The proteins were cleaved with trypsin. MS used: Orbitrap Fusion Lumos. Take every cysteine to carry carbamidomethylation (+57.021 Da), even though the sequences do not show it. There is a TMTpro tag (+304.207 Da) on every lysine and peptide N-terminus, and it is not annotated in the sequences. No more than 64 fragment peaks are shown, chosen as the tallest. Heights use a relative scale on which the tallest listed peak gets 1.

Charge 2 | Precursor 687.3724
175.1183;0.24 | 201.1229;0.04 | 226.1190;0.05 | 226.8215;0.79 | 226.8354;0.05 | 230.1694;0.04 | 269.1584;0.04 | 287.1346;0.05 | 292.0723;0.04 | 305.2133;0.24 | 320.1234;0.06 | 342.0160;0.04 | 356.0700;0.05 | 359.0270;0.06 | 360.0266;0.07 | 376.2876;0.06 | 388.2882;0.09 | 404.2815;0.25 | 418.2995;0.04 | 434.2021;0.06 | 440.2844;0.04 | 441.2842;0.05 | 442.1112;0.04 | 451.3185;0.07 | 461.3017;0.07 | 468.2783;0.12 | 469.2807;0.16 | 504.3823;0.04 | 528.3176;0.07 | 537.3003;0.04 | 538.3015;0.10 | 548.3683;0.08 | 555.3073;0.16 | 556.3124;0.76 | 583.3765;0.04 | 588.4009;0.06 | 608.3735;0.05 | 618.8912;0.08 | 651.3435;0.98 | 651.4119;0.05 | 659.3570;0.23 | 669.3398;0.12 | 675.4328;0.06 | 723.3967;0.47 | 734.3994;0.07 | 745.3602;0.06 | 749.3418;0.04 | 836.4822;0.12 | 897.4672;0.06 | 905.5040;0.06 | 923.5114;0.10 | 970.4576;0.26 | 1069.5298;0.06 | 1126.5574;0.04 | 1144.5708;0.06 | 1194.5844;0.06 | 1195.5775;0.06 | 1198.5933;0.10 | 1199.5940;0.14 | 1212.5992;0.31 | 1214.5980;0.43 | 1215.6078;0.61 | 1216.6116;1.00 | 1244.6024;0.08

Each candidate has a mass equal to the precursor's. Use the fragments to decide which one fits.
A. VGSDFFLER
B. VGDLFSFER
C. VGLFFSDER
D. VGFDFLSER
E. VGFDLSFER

Final answer: E, VGFDLSFER. Matches (b and y ions) = 4 for A, 6 for B, 4 for C, 7 for D and 9 for E.

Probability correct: 99%
Fragment matches: y1 at 175.1183 | y2-NH3 at 287.1346 | cleaved tag at 305.2133 | int. GFD at 320.1234 | a1 at 376.2876 | b1 at 404.2815 | y3-NH3 at 434.2021 | b2 at 461.3017 | b3 at 608.3735 | y5 at 651.3435 | b4 at 723.3967 | y6-NH3 at 749.3418 | b5 at 836.4822 | b6-H2O at 905.5040 | b6 at 923.5114 | y8 at 970.4576